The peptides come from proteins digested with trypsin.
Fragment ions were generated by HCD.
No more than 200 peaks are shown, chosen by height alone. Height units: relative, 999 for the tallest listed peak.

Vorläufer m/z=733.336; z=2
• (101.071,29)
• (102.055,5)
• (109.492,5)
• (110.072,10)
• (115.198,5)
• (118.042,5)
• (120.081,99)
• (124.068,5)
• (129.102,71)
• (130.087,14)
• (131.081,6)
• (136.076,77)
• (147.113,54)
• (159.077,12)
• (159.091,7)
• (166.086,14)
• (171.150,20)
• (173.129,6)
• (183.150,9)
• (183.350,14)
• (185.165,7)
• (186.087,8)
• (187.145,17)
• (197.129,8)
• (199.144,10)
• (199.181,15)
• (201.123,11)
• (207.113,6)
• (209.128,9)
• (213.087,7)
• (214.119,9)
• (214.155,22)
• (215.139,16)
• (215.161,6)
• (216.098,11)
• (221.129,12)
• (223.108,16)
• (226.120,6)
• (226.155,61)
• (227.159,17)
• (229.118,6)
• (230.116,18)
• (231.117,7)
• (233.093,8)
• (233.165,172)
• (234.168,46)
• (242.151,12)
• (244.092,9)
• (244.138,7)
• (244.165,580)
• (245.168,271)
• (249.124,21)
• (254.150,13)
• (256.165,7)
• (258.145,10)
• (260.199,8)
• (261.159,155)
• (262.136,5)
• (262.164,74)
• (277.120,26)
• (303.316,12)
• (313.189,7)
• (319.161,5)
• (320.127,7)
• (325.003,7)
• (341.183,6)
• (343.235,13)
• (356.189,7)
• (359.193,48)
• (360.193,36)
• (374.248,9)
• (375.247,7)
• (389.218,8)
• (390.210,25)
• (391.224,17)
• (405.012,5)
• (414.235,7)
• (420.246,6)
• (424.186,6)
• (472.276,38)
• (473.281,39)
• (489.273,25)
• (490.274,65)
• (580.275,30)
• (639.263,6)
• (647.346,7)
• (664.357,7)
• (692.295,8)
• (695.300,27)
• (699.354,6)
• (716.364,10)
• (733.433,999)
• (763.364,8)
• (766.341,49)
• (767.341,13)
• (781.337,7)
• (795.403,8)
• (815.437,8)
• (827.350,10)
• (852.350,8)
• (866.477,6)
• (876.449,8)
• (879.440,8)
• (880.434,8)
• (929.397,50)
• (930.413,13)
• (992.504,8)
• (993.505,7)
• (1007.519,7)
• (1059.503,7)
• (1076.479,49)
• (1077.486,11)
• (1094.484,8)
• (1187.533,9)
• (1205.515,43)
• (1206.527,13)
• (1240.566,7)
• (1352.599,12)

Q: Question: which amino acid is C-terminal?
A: The residue is lysine (K).

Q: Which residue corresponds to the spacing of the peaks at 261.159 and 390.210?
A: Spacing 129.051 -> glutamate (E), residue mass 129.043.

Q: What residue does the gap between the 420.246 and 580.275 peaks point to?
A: Between the peaks lies a gap of 160.029, matching cysteine (C) with carbamidomethylation, for which the residue mass is 160.031.

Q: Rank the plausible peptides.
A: LFEFYADC(cam)SSVK
ID confidence: 99%
Lower-ranked matches: nothing close

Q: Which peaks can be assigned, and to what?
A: 147.113 y1 +K, 420.246 y4 +SSV, 580.275 y5 +C(cam), 695.300 y6 +D, 766.341 y7 +A, 929.397 y8 +Y, 1076.479 y9 +F, 1205.515 y10 +E, 1352.599 y11 +F, 261.159 b2 +LF, 390.210 b3 +E, 129.102 y1-H2O, 130.087 y1-NH3, 233.165 a2, 424.186 internal FEF, 102.055 E immonium, 120.081 F immonium, 136.076 Y immonium, 234.168 a2 13C, 767.341 y7 13C, 1077.486 y9 13C, 1206.527 y10 13C